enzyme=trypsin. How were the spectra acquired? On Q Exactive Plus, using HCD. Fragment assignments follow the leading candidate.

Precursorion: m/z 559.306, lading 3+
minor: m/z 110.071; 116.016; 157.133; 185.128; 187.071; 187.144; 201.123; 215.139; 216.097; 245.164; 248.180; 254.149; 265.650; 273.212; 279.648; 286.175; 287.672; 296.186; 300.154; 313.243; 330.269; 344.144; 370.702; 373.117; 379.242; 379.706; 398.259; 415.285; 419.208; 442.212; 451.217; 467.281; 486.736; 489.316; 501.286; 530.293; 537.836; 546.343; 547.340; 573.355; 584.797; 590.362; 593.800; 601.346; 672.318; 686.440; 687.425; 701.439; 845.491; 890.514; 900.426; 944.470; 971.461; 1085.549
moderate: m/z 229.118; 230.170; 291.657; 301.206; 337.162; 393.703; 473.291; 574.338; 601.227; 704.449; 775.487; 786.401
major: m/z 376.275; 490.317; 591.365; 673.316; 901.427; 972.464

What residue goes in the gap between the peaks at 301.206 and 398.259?
The spacing comes out at 97.053. That corresponds to proline (P), residue mass 97.053.

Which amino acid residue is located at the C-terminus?
Lysine [K].

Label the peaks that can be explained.
  157.133 int AI-CO
  185.128 int AI
  187.071 int DA
  187.144 int IT-CO
  201.123 int DL-CO
  215.139 int IT
  216.097 int TN
  229.118 int DL
  230.170 tag ion
  273.212 a1
  286.175 int AIT
  287.672 y3-NH3²⁺
  296.186 y3²⁺
  300.154 int LDA
  301.206 b1
  344.144 int DLD
  373.117 int PC(cam)D
  376.275 y1
  379.242 y5-H2O²⁺
  398.259 b2
  473.291 y2-NH3
  490.317 y2
  530.293 a3
  573.355 y3-H2O
  574.338 y3-NH3
  591.365 y3
  601.227 int PC(cam)DLD
  673.316 b4
  686.440 y4-H2O
  687.425 y4-NH3
  704.449 y4
  775.487 y5
  786.401 b5
  890.514 y6
  901.427 b6
  944.470 a7
  972.464 b7
  1085.549 b8

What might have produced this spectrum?
(tmt)-APC(cam)DLDAITNK(tmt) (secure, 99%)

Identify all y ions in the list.
y1, y2, y3, y4, y5 and y6.